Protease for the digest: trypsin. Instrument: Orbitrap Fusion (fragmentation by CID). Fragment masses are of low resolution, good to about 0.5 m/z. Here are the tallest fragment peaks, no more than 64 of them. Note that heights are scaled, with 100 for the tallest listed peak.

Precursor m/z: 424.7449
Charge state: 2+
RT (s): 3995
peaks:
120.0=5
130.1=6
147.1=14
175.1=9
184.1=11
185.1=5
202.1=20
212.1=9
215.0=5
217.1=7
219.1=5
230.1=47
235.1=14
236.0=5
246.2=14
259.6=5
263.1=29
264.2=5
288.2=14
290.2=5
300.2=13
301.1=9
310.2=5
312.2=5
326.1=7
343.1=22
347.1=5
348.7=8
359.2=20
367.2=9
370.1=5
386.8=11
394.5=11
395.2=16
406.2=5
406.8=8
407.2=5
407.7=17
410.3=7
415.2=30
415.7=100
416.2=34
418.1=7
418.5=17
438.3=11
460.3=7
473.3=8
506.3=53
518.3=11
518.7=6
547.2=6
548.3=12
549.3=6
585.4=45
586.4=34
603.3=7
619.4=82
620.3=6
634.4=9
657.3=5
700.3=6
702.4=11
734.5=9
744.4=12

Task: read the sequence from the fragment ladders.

Since the precursor at m/z 424.7449 has charge 2+, its neutral mass is 847.475 Da.

From the C-terminus, the y series, with water plus one proton (19.018) as its origin:
y1 147.1: +128.1 = K/Q
y2 246.2: +99.1 = V
y3 359.2: +113.0 = L/I
y4 506.3: +147.1 = F
y5 619.4: +113.1 = L/I
y6 734.5: +115.1 = D
Interval from the last y ion to the full peptide (MH+): 114.0 = N

Reading the b ions from the N-terminus, with a proton (1.007) as the start:
b2 230.1: +229.1 = a mass that would fit D + N, or K/Q + T
b3 343.1: +113.0 = L/I
b5 603.3: +260.2 = a mass that would fit E + M, or F + L/I, or L/I + M(+15.99), or P + Y
b6 702.4: +99.1 = V
The last b ion falls 128.1 short of MH+ minus water, which corresponds to K/Q

The matched peptide reads NDIFIVK and has a calculated mass of 847.480 Da. Telling L from I or K from Q takes more than these masses.

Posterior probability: 0.99
Ions assigned: 120.0 Imm-F | 130.1 y1-17 | 147.1 y1 | 202.1 a2 | 212.1 b2-18 | 230.1 b2 | 246.2 y2 | 310.2 y5^2+ | 326.1 b3-17 | 343.1 b3 | 359.2 y3 | 415.7 precursor-18^2+ | 473.3 b4-17 | 506.3 y4 | 585.4 b5-18 | 603.3 b5 | 619.4 y5 | 620.3 y5 isotope | 702.4 b6 | 734.5 y6